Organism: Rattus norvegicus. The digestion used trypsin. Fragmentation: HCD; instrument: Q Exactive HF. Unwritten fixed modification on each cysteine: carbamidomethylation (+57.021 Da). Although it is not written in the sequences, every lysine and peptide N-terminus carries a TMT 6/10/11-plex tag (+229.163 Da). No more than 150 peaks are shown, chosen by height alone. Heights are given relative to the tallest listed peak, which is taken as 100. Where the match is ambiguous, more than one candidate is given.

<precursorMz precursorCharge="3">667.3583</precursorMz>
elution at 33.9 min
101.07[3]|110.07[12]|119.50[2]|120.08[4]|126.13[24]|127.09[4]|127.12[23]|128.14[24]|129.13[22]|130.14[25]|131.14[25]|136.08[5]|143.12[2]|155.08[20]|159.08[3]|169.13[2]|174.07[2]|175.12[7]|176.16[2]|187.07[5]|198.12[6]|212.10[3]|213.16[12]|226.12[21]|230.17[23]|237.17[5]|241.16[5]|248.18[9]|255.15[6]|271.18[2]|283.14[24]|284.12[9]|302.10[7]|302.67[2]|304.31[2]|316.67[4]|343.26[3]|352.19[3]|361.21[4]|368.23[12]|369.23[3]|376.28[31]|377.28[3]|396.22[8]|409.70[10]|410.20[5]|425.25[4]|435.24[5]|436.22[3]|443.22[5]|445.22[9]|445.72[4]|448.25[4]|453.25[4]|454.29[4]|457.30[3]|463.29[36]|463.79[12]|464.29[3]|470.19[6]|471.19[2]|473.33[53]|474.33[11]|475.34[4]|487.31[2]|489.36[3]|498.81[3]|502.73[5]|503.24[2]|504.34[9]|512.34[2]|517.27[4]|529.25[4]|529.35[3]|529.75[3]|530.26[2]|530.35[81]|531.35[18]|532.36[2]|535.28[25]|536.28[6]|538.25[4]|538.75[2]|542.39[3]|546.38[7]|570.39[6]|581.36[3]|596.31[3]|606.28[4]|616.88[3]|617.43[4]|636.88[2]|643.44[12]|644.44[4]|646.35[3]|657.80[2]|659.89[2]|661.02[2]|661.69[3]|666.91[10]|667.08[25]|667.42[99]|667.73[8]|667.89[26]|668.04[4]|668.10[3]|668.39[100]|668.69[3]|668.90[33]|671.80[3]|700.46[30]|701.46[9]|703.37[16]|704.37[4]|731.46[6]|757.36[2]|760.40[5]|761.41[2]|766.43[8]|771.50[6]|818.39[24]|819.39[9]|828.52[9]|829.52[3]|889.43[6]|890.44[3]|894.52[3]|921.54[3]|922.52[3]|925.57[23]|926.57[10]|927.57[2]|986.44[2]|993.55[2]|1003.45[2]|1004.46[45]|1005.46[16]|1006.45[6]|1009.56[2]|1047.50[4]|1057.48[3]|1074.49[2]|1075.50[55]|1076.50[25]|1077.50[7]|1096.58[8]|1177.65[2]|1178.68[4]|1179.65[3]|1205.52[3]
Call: MSSPADADAPGAGLGPK [confident]
Mods: only the fixed ones | Calculated mass: 1999.0450 Da | Intensity explained: 59% | Cleavages seen: 15 of 16 | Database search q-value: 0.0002 | Protein's organism: Rattus norvegicus | Neutral mass: 1999.053 Da | Residues the ladder does not order: P4-A5
Labelled peaks: 376.28 = y1 | 473.33 = y2 | 237.17 = y2++ | 530.35 = y3 | 643.44 = y4 | 700.46 = y5 | 771.50 = y6 | 828.52 = y7 | 925.57 = y8 | 463.29 = y8++ | 498.81 = y9++ | 361.21 = b1 | 448.25 = b2 | 535.28 = b3 | 703.37 = b5 | 818.39 = b6 | 889.43 = b7 | 1004.46 = b8 | 1075.50 = b9 | 512.34 = y3-H2O | 517.27 = b3-H2O | 986.44 = b8-H2O | 1057.48 = b9-H2O | 1047.50 = a9 | 661.69 = prec-NH3+++ | 127.09 = PG-CO internal | 155.08 = PG internal | 159.08 = AD-CO internal | 187.07 = AD internal | 226.12 = APG internal | 283.14 = PGAG internal | 302.10 = DAD internal | 396.22 = PGAGL internal | 453.25 = PGAGLG internal | 470.19 = PADAD internal | 230.17 = tag ion | 126.13 = reporter | 127.12 = reporter | 128.14 = reporter | 129.13 = reporter | 130.14 = reporter | 131.14 = reporter | 377.28 = y1 13C | 463.79 = y8++ 13C | 464.29 = y8++ 13C2 | 471.19 = PADAD internal 13C | 474.33 = y2 13C | 531.35 = y3 13C | 532.36 = y3 13C2 | 536.28 = b3 13C | 644.44 = y4 13C | 701.46 = y5 13C | 704.37 = b5 13C | 819.39 = b6 13C | 829.52 = y7 13C | 890.44 = b7 13C | 926.57 = y8 13C | 927.57 = y8 13C2 | 1005.46 = b8 13C | 1006.45 = b8 13C2 | 1076.50 = b9 13C | 1077.50 = b9 13C2